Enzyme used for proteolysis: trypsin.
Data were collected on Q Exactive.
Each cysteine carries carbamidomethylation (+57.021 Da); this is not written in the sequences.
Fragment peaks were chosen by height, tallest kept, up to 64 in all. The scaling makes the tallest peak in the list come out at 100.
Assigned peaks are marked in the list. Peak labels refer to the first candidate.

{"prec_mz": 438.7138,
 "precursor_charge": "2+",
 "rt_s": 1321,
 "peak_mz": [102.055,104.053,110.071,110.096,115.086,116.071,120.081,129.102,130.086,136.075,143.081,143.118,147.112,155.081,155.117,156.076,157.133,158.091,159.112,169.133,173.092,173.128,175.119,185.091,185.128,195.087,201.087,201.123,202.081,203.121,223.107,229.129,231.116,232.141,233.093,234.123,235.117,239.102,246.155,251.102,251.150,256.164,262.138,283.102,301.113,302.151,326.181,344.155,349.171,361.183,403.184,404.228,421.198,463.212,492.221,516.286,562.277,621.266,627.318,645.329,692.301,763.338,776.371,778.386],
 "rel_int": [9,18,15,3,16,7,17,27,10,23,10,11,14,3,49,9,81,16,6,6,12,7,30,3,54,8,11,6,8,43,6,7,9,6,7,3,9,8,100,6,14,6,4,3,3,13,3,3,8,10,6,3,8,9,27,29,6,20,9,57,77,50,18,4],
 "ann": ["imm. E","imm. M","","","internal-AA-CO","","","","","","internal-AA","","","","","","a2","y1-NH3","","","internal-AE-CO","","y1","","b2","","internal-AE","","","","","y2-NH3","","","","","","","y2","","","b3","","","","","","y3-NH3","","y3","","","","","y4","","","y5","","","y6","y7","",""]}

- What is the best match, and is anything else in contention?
  LAAEMDAR (confident)

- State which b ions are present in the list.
  b2 and b3.

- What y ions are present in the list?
  y1, y2, y3, y4, y5, y6 and y7.

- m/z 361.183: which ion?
  m/z 361.183: y3, the last 3 residues (DAR), charge 1+.